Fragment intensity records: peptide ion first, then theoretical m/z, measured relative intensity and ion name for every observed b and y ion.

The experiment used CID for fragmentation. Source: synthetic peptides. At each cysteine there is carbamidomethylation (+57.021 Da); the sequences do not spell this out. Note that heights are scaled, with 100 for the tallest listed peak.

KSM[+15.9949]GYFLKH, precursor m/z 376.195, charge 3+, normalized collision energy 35
Peak: 499.742 / 100 (y8++)
Peak: 156.077 / 40 (y1)
Peak: 397.256 / 24 (y3)
Peak: 544.324 / 22 (y4)
Peak: 272.666 / 16 (y4++)
Peak: 583.254 / 12 (b5)
Peak: 284.172 / 10 (y2)
Peak: 216.134 / 9 (b2)
Peak: 420.191 / 9 (b4)
Peak: 456.226 / 9 (y7++)
Peak: 199.132 / 7 (y3++)
Peak: 730.323 / 3 (b6)
Peak: 764.409 / 3 (y6)
Peak: 843.407 / 3 (b7)
Peak: 292.131 / 2 (b5++)

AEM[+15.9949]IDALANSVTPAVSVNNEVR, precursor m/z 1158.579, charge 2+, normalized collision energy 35
Peak: 1084.575 / 100 (y10)
Peak: 1185.622 / 64 (y11)
Peak: 817.416 / 52 (y7)
Peak: 1232.583 / 26 (b12)
Peak: 1499.741 / 17 (b15)
Peak: 1556.803 / 17 (y15)
Peak: 1131.535 / 16 (b11)
Peak: 1485.766 / 14 (y14)
Peak: 1284.691 / 12 (y12)
Peak: 1371.723 / 12 (y13)
Peak: 631.316 / 11 (y5)
Peak: 831.392 / 11 (b8)
Peak: 760.355 / 10 (b7)
Peak: 916.485 / 10 (y8)
Peak: 945.435 / 9 (b9)
Peak: 1032.467 / 9 (b10)
Peak: 928.479 / 8 (y18++)
Peak: 1123.060 / 6 (y21++)
Peak: 730.384 / 5 (y6)
Peak: 1400.673 / 5 (b14)
Peak: 1669.887 / 5 (y16)
Peak: 1685.841 / 4 (b17)
Peak: 517.273 / 3 (y4)
Peak: 647.271 / 3 (b6)
Peak: 987.522 / 3 (y9)
Peak: 576.233 / 2 (b5)
Peak: 743.386 / 2 (y14++)
Peak: 985.021 / 2 (y19++)
Peak: 1058.539 / 2 (y20++)
Peak: 1586.773 / 2 (b16)
Peak: 1740.924 / 2 (y17)
Peak: 1855.951 / 2 (y18)
Peak: 461.206 / 1 (b4)
Peak: 642.849 / 1 (y12++)
Peak: 1329.635 / 1 (b13)
Peak: 1799.884 / 1 (b18)

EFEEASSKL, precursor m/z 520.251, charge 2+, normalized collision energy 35
Peak: 434.261 / 100 (y4)
Peak: 505.298 / 75 (y5)
Peak: 454.703 / 61 (b8++)
Peak: 347.229 / 49 (y3)
Peak: 908.400 / 32 (b8)
Peak: 763.383 / 31 (y7)
Peak: 634.341 / 29 (y6)
Peak: 455.729 / 27 (y8++)
Peak: 260.197 / 25 (y2)
Peak: 382.195 / 14 (y7++)
Peak: 277.118 / 9 (b2)
Peak: 606.241 / 8 (b5)
Peak: 780.305 / 7 (b7)
Peak: 406.161 / 6 (b3)
Peak: 693.273 / 6 (b6)
Peak: 535.203 / 4 (b4)
Peak: 910.452 / 2 (y8)

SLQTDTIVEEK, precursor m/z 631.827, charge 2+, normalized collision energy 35
Peak: 531.769 / 100 (y9++)
Peak: 934.473 / 57 (y8)
Peak: 1062.531 / 29 (y9)
Peak: 405.198 / 20 (y3)
Peak: 833.425 / 20 (y7)
Peak: 504.266 / 19 (y4)
Peak: 718.398 / 15 (y6)
Peak: 858.457 / 15 (b8)
Peak: 545.257 / 8 (b5)
Peak: 329.182 / 7 (b3)
Peak: 617.350 / 7 (y5)
Peak: 759.388 / 7 (b7)
Peak: 430.230 / 6 (b4)
Peak: 987.499 / 6 (b9)
Peak: 276.155 / 5 (y2)
Peak: 201.123 / 4 (b2)
Peak: 1116.542 / 4 (b10)
Peak: 646.304 / 3 (b6)
Peak: 588.311 / 1 (y10++)

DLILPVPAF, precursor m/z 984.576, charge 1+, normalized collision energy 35
Peak: 530.297 / 100 (y5)
Peak: 651.408 / 94 (b6)
Peak: 819.497 / 51 (b8)
Peak: 334.176 / 37 (y3)
Peak: 455.286 / 33 (b4)
Peak: 643.381 / 32 (y6)
Peak: 342.202 / 18 (b3)
Peak: 552.339 / 11 (b5)
Peak: 748.460 / 4 (b7)
Peak: 756.465 / 4 (y7)

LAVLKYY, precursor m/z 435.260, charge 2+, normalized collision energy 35
Peak: 685.392 / 100 (y5)
Peak: 185.128 / 46 (b2)
Peak: 586.324 / 37 (y4)
Peak: 284.197 / 16 (b3)
Peak: 343.200 / 16 (y5++)
Peak: 473.239 / 10 (y3)
Peak: 756.429 / 10 (y6)
Peak: 688.439 / 7 (b6)
Peak: 397.281 / 6 (b4)
Peak: 182.081 / 4 (y1)
Peak: 345.145 / 3 (y2)
Peak: 378.718 / 1 (y6++)
Peak: 525.376 / 1 (b5)

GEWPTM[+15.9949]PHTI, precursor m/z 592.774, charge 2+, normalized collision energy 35
Peak: 499.742 / 100 (y8++)
Peak: 812.397 / 67 (y7)
Peak: 527.227 / 28 (b9++)
Peak: 467.261 / 21 (y4)
Peak: 373.151 / 19 (b3)
Peak: 718.286 / 19 (b6)
Peak: 571.251 / 12 (b5)
Peak: 1053.446 / 9 (b9)
Peak: 187.071 / 4 (b2)
Peak: 406.702 / 4 (y7++)
Peak: 998.476 / 4 (y8)
Peak: 470.203 / 3 (b4)
Peak: 564.263 / 3 (y9++)
Peak: 614.297 / 3 (y5)
Peak: 715.344 / 3 (y6)
Peak: 233.150 / 1 (y2)
Peak: 370.208 / 1 (y3)
Peak: 476.703 / 1 (b8++)

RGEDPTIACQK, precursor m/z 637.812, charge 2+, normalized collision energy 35
Peak: 458.199 / 100 (b4)
Peak: 817.424 / 87 (y7)
Peak: 840.421 / 15 (b8)
Peak: 769.384 / 14 (b7)
Peak: 506.239 / 12 (y4)
Peak: 1000.452 / 7 (b9)
Peak: 1128.510 / 7 (b10)
Peak: 435.202 / 6 (y3)
Peak: 343.172 / 4 (b3)
Peak: 619.323 / 3 (y5)
Peak: 656.300 / 3 (b6)
Peak: 360.689 / 2 (y6++)
Peak: 420.714 / 2 (b8++)
Peak: 932.451 / 2 (y8)
Peak: 275.171 / 1 (y2)
Peak: 1118.515 / 1 (y10)

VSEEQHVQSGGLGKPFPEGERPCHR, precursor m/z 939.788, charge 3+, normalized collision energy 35
Peak: 1004.992 / 100 (y18++)
Peak: 1054.526 / 83 (y19++)
Peak: 691.325 / 74 (y11++)
Peak: 1123.056 / 73 (y20++)
Peak: 809.379 / 42 (b7)
Peak: 569.261 / 37 (y4)
Peak: 710.310 / 34 (b6)
Peak: 897.447 / 34 (y16++)
Peak: 783.883 / 30 (y13++)
Peak: 456.217 / 18 (y7++)
Peak: 1251.596 / 17 (b12)
Peak: 911.426 / 15 (y7)
Peak: 1322.122 / 15 (b24++)
Peak: 1436.713 / 14 (b14)
Peak: 755.373 / 12 (y12++)
Peak: 1187.085 / 11 (y21++)
Peak: 868.936 / 10 (y15++)
Peak: 1125.051 / 10 (b21++)
Peak: 840.425 / 9 (y14++)
Peak: 1308.618 / 9 (b13)
Peak: 1047.000 / 8 (b20++)
Peak: 363.185 / 7 (y5++)
Peak: 725.362 / 7 (y5)
Peak: 889.447 / 7 (b17++)
Peak: 1316.128 / 7 (y23++)
Peak: 1024.469 / 6 (b9)
Peak: 1138.512 / 5 (b11)
Peak: 1680.834 / 5 (b16)
Peak: 1906.929 / 5 (b18)
Peak: 642.799 / 4 (y10++)
Peak: 854.405 / 4 (y6)
Peak: 1081.491 / 3 (b10)
Peak: 1253.593 / 3 (b23++)
Peak: 445.193 / 2 (b4)
Peak: 541.249 / 2 (b10++)
Peak: 573.251 / 2 (b5)
Peak: 953.968 / 2 (b18++)
Peak: 982.479 / 2 (b19++)
Peak: 1137.522 / 2 (y9)
Peak: 1359.644 / 2 (y24++)
Peak: 312.178 / 1 (y2)
Peak: 316.150 / 1 (b3)
Peak: 427.706 / 1 (y6++)
Peak: 520.738 / 1 (y8++)
Peak: 767.386 / 1 (b15++)
Peak: 1381.643 / 1 (y11)